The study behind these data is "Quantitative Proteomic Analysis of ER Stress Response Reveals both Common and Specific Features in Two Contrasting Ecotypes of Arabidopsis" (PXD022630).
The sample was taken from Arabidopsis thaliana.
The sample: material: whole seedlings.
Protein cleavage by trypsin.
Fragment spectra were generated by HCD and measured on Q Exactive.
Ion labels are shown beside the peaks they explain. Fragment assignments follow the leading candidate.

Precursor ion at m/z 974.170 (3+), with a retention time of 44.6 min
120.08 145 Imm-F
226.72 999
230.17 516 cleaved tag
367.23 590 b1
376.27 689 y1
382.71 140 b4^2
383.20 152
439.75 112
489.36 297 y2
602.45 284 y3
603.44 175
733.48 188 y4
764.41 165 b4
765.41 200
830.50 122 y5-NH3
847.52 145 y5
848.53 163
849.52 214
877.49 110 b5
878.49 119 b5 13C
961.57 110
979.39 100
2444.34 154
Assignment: (tmt)-HPWNIM(ox)TTSADEGQFLNMLIK(tmt)
Estimated confidence: fairly confident
Mods: a TMT 6/10/11-plex tag on the N-terminus, oxidation on M6 and a TMT 6/10/11-plex tag on K21 | Calculated mass: 2919.5029 Da | Explained intensity: 60% | Bonds covered: 8 of 20 | Taxon: Arabidopsis thaliana | Observed mass: 2919.488 Da | Residues whose order the peaks leave open: P2-N4, M6-L16